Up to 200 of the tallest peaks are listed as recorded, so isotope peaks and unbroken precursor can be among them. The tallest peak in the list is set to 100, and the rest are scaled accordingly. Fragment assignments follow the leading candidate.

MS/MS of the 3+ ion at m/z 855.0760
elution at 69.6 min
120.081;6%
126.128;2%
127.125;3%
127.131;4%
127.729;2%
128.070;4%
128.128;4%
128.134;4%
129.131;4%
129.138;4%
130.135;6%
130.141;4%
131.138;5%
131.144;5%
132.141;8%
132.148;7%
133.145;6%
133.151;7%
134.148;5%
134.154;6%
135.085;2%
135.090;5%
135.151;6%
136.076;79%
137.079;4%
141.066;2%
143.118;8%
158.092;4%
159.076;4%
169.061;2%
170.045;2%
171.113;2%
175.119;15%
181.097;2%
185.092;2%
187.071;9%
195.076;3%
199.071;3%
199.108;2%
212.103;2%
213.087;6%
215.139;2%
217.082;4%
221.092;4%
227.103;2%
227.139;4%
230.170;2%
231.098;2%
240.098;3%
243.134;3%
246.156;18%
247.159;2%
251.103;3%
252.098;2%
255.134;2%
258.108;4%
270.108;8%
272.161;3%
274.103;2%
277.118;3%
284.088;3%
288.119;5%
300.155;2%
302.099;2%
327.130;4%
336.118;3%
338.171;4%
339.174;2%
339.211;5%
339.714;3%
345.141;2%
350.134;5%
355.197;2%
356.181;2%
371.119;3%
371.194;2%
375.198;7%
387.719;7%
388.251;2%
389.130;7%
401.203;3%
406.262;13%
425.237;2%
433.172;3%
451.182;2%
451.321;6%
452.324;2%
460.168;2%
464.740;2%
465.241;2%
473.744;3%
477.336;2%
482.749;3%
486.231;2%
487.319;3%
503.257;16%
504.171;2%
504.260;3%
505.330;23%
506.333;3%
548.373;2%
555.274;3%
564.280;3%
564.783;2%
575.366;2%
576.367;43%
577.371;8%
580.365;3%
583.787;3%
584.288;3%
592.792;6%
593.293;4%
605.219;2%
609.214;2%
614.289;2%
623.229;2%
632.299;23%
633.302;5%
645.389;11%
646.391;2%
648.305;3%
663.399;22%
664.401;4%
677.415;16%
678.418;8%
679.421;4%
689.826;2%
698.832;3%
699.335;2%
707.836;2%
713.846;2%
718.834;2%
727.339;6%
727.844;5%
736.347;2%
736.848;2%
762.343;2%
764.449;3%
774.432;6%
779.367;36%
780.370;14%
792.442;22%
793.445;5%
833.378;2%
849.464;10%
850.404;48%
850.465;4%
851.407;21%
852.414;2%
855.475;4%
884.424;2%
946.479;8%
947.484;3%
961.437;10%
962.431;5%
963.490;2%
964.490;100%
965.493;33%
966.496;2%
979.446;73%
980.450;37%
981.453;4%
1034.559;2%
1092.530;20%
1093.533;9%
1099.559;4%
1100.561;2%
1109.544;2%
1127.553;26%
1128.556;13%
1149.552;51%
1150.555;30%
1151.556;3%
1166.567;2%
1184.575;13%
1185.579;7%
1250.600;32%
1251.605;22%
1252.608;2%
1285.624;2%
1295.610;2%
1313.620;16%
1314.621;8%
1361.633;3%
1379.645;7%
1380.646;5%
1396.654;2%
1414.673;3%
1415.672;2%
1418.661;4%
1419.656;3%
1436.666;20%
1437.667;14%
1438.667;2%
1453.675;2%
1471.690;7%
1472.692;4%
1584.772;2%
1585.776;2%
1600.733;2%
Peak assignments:
175.119,y1+
246.156,y2+
375.198,y3+
503.257,y4+
632.299,y5+
779.367,y6+
850.404,y7+
979.446,y8+
1092.530,y9+
1149.552,y10+
1250.600,y11+
1379.645,y12+
1436.666,y13+
718.834,y13++
406.262,b1+
505.330,b2+
576.367,b3+
663.399,b4+
792.442,b5+
849.464,b6+
964.490,b7+
1127.553,b8+
1184.575,b9+
1313.620,b10+
1414.673,b11+
1471.690,b12+
1584.772,b13+
158.092,y1-NH3+
486.231,y4-NH3+
614.289,y5-H2O+
762.343,y6-NH3+
833.378,y7-NH3+
961.437,y8-H2O+
1361.633,y12-H2O+
1418.661,y13-H2O+
487.319,b2-H2O+
645.389,b4-H2O+
774.432,b5-H2O+
946.479,b7-H2O+
1109.544,b8-H2O+
1166.567,b9-H2O+
1295.610,b10-H2O+
1396.654,b11-H2O+
1453.675,b12-H2O+
477.336,a2+
548.373,a3+
764.449,a5+
1099.559,a8+
1285.624,a10+
141.066,internal AS-H2O
143.118,internal VA-CO
159.076,internal AS
169.061,internal EG-H2O
171.113,internal VA
187.071,internal EG
199.071,internal SE-H2O
213.087,internal ET-H2O
215.139,internal IE-CO
217.082,internal SE
221.092,internal YG
231.098,internal ET
240.098,internal EQ-H2O
243.134,internal IE
258.108,internal EQ
270.108,internal ASE-H2O
272.161,internal TGI
274.103,internal SEG
277.118,internal FE
284.088,internal EGD-H2O
288.119,internal ASE
300.155,internal GIE
302.099,internal EGD
336.118,internal GDY
345.141,internal ASEG
350.134,internal YGE
371.194,internal GIEA
389.130,internal SEGD
401.203,internal ETGI
451.182,internal YGET
120.081,imm. F
136.076,imm. Y
126.128,tag reporter
127.125,tag reporter
127.131,tag reporter
128.128,tag reporter
128.134,tag reporter
129.131,tag reporter
129.138,tag reporter
130.135,tag reporter
130.141,tag reporter
131.138,tag reporter
131.144,tag reporter
132.141,tag reporter
132.148,tag reporter
133.145,tag reporter
133.151,tag reporter
134.148,tag reporter
134.154,tag reporter
135.151,tag reporter
137.079,imm. Y M+1
247.159,y2+ M+1
504.260,y4+ M+1
506.333,b2+ M+1
577.371,b3+ M+1
633.302,y5+ M+1
646.391,b4-H2O+ M+1
664.401,b4+ M+1
780.370,y6+ M+1
793.445,b5+ M+1
850.465,b6+ M+1
851.407,y7+ M+1
852.414,y7+ M+2
947.484,b7-H2O+ M+1
965.493,b7+ M+1
966.496,b7+ M+2
980.450,y8+ M+1
981.453,y8+ M+2
1093.533,y9+ M+1
1100.561,a8+ M+1
1128.556,b8+ M+1
1150.555,y10+ M+1
1151.556,y10+ M+2
1185.579,b9+ M+1
1251.605,y11+ M+1
1252.608,y11+ M+2
1314.621,b10+ M+1
1380.646,y12+ M+1
1415.672,b11+ M+1
1419.656,y13-H2O+ M+1
1437.667,y13+ M+1
1438.667,y13+ M+2
1472.692,b12+ M+1
1585.776,b13+ M+1
Shortlist:
1. [TMTpro]-TVASEGDYGETGIEAFEQEAR, 0.99
Formula: C103[13C]7H168N26[15N]2O42
Theoretical neutral mass: 2562.2046 Da
Error: +0.6 ppm
Intensity explained: 86%
Bond coverage: 20 of 20
From protein: Metabotropic glutamate receptor 3 (Grm3, Q9QYS2)
Neutral mass: 2562.206 Da
Termini: one end was not made by the enzyme
Residues whose order the peaks leave open: none

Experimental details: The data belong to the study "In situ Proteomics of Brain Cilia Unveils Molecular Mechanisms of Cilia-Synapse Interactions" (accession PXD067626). Taxon: Mus musculus. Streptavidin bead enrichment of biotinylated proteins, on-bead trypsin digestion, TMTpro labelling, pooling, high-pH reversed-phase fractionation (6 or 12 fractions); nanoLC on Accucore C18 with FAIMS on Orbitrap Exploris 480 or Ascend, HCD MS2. Experimental condition: extract: streptavidin-enriched biotinylated proteins; fraction: fraction 1. Cleaved with trypsin. Which fragmentation method? HCD.